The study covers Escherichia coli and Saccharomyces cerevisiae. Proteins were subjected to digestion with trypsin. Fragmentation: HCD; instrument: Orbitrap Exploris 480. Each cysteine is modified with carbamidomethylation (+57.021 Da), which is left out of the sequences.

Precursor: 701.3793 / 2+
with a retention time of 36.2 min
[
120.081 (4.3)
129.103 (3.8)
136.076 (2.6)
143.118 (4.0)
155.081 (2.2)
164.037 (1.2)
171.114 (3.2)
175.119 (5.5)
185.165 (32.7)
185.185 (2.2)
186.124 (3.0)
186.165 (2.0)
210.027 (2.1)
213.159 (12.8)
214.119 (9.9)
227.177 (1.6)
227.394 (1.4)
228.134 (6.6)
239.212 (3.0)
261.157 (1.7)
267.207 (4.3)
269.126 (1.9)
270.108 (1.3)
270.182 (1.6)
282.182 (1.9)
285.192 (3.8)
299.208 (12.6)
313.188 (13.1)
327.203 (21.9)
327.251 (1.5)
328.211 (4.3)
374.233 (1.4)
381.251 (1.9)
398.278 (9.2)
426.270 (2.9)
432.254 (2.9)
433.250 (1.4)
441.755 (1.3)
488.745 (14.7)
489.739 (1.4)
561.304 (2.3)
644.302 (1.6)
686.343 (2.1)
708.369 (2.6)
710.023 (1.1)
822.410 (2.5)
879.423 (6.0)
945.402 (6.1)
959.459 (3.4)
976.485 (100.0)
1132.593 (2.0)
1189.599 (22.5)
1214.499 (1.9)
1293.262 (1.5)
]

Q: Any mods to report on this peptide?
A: No modification to report.

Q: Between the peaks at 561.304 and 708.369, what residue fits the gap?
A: A difference of 147.065 is observed; it matches phenylalanine (F), residue mass 147.068.

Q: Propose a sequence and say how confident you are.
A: VIGGVPGNFEVSAR - high

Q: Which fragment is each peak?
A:
120.08	F immonium
143.12	int. IG-CO
155.08	int. PG
171.11	int. IG
175.12	y1
185.17	a2
213.16	b2
214.12	int. GGV
228.13	int. IGG
269.13	int. PGN
270.18	b3
299.21	a4
327.20	b4
398.28	a5
426.27	b5
432.25	y4
488.75	y9²⁺
561.30	y5
644.30	int. PGNFEV
708.37	y6
822.41	y7
879.42	y8
959.46	y9-NH3
976.49	y9
1189.60	y12